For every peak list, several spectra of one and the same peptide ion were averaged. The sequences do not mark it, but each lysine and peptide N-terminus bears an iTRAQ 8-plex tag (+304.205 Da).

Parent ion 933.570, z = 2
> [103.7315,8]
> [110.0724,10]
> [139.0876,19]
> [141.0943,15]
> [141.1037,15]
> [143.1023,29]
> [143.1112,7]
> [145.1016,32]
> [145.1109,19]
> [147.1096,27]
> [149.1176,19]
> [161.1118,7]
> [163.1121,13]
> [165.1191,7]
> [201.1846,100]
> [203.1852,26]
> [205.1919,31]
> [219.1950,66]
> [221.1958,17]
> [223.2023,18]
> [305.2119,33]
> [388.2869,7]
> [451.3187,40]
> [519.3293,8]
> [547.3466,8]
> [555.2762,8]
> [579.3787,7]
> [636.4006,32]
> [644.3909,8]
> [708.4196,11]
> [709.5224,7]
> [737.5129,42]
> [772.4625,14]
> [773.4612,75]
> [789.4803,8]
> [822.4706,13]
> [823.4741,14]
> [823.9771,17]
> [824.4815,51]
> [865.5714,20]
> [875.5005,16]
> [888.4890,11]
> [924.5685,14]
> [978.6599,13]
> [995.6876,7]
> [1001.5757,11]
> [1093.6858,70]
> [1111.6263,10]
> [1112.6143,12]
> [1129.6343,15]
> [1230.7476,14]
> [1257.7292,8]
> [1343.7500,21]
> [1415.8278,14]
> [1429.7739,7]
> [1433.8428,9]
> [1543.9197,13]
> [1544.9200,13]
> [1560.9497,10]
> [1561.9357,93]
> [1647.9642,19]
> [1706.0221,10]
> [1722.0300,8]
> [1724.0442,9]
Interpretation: KQLDHGQK
Probability correct: 99%
Elemental formula: C61[13C]21H140N23[15N]3O22 | Calculated mass: 1865.1251 Da | Backbone bonds with an ion: 7 of 7
Fragment ions: y1 451.3187, y2 579.3787, y3 636.4006, y4 773.4612, y5 888.4890, y6 1001.5757, y7 1129.6343, b1 737.5129, b2 865.5714, b3 978.6599, b4 1093.6858, b4(2+) 547.3466, b5 1230.7476, b6(2+) 644.3909, b7 1415.8278, b7(2+) 708.4196, y7-H2O 1111.6263, y7-NH3 1112.6143, a1 709.5224, precursor-H2O(2+) 924.5685, Imm-H 110.0724, whole tag 305.2119

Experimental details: Species sampled: Escherichia coli. Precursors were fragmented using HCD.